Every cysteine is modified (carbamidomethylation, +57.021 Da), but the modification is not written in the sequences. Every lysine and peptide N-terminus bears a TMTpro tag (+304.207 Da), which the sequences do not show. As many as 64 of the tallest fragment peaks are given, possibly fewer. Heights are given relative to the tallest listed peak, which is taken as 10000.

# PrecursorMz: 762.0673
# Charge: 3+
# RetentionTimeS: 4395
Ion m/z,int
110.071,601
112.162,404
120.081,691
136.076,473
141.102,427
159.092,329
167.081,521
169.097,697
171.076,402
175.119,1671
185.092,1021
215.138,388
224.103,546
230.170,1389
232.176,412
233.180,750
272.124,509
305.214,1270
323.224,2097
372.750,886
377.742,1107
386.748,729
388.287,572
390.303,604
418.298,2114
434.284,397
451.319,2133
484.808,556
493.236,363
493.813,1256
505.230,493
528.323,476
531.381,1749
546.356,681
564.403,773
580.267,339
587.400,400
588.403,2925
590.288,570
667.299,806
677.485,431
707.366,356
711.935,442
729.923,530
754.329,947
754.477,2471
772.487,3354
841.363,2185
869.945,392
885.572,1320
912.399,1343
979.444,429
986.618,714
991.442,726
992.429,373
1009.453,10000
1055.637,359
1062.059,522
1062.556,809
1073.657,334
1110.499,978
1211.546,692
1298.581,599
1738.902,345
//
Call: LLGPSLTSTTPASSSSGSSSR
Estimated confidence: 99%
PTMs: only the fixed ones | Formula: C88[13C]7H163N25[15N]2O37 | Monoisotopic mass: 2283.1879 Da | Bonds covered: 16 of 20 | Order not fixed by the main ion series: P4-S5, G17-S20
Peak assignments: 175.119 (y1); 493.236 (y5); 580.267 (y6); 667.299 (y7); 754.329 (y8); 841.363 (y9); 912.399 (y10); 1009.453 (y11); 505.230 (y11++); 1110.499 (y12); 1211.546 (y13); 1298.581 (y14); 418.298 (b1); 531.381 (b2); 588.403 (b3); 772.487 (b5); 885.572 (b6); 986.618 (b7); 1073.657 (b8); 991.442 (y11-H2O); 992.429 (y11-NH3); 754.477 (b5-H2O); 1055.637 (b8-H2O); 390.303 (a1); 141.102 (PA-CO internal); 167.081 (PS-H2O internal); 169.097 (PA internal); 185.092 (PS internal); 215.138 (LT internal); 305.214 (whole tag)

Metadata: Sample organism: Homo sapiens. The digesting enzyme was trypsin. The instrument in this experiment was Orbitrap Exploris 480; ions were fragmented by HCD.